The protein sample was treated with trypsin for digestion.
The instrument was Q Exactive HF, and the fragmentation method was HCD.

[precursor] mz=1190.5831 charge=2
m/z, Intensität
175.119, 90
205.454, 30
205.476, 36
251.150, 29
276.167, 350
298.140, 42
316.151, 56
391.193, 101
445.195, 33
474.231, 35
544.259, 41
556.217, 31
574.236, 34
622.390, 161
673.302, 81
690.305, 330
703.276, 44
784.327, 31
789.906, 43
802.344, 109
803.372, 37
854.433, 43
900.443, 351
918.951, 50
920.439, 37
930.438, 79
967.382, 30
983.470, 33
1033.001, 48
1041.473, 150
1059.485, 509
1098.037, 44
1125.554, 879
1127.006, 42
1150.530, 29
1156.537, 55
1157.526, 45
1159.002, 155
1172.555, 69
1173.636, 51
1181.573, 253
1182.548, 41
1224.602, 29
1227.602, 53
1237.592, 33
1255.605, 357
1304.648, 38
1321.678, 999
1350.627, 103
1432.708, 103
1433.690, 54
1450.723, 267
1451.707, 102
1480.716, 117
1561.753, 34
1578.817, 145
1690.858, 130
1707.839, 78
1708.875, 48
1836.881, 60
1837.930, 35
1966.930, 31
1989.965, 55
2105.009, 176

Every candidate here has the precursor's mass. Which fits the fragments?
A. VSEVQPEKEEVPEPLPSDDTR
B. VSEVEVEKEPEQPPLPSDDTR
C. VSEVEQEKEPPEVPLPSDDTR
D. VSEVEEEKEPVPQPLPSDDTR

D fits best.

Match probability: 99%
What each peak is:
m/z 1321.678: y12
m/z 1125.554: y10
m/z 1059.485: b9
m/z 1255.605: b11
m/z 900.443: y8
m/z 276.167: y2
m/z 690.305: y6
m/z 1450.723: y13
m/z 1181.573: p-18^2+
m/z 2105.009: b19
m/z 1041.473: b9-18
m/z 1578.817: y14
m/z 1690.858: b15
m/z 1480.716: b13
m/z 802.344: b7
m/z 1432.708: y13-18
m/z 391.193: y3
m/z 175.119: y1
m/z 673.302: b6
m/z 930.438: b8
m/z 1707.839: y15
m/z 1836.881: y16
m/z 316.151: b3
m/z 1989.965: b18
m/z 1156.537: b10
m/z 1433.690: y13-17
m/z 918.951: y16^2+
m/z 1033.001: y18^2+
m/z 789.906: y14^2+
m/z 854.433: y15^2+
m/z 298.140: b3-18
m/z 544.259: b5
m/z 1304.648: y12-17
m/z 445.195: int(SEVE)
m/z 1237.592: b11-18
m/z 983.470: y17^2+
m/z 784.327: b7-18